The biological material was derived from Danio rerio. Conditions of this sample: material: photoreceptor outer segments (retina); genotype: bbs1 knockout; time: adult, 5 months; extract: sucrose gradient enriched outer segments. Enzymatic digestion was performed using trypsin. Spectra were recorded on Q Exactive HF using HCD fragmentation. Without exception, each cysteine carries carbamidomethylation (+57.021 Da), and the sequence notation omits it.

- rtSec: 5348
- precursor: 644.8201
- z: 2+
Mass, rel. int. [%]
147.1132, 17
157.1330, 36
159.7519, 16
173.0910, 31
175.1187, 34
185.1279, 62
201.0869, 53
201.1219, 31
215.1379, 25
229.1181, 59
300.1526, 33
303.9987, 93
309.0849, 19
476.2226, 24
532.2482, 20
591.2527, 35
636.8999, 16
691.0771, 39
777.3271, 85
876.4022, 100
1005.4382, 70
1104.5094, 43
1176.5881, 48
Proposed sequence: LAVEVWDWDR (very strong, 99%)
Calculated mass: 1287.6248 Da
Error: +0.7 ppm
Explained intensity: 62%
Bond coverage: 7 of 9
Protein: Protein kinase C (prkcaa, A0A8M9PM31)
Protein's organism: Danio rerio
Neutral mass: 1287.626 Da
Ion assignments: 876.4022: y6, 777.3271: y5, 1005.4382: y7, 185.1279: b2, 229.1181: internal VE, 1104.5094: y8, 157.1330: a2, 591.2527: y4, 175.1187: y1, 300.1526: internal AVE, 201.1219: internal VE-CO, 476.2226: y3